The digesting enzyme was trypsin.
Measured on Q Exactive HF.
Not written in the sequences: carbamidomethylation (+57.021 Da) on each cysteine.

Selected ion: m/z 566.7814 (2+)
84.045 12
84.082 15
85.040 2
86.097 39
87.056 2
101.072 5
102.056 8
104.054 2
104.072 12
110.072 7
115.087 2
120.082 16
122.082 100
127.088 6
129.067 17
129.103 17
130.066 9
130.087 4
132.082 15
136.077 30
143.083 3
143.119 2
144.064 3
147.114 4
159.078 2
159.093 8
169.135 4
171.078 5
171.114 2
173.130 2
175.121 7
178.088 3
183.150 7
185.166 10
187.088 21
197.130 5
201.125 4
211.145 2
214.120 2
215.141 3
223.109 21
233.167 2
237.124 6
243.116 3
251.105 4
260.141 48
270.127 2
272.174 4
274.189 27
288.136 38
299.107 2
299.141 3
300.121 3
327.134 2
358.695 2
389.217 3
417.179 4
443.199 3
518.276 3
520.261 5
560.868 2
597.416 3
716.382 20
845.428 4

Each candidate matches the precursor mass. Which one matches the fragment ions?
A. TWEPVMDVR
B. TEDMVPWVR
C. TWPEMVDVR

It is A, TWEPVMDVR. Counting the matched b and y ions gives 9 for A, 2 for B and 5 for C.

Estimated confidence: very high
Fragment ions: [(84.05, "E-H2O immonium"), (102.06, "E immonium"), (104.05, "M immonium"), (159.09, "W immonium"), (175.12, "y1"), (260.14, "a2"), (270.13, "b2-H2O"), (274.19, "y2"), (288.14, "b2"), (358.70, "y6²⁺"), (389.22, "y3"), (417.18, "b3"), (443.20, "PVMD internal"), (520.26, "y4"), (716.38, "y6"), (845.43, "y7")]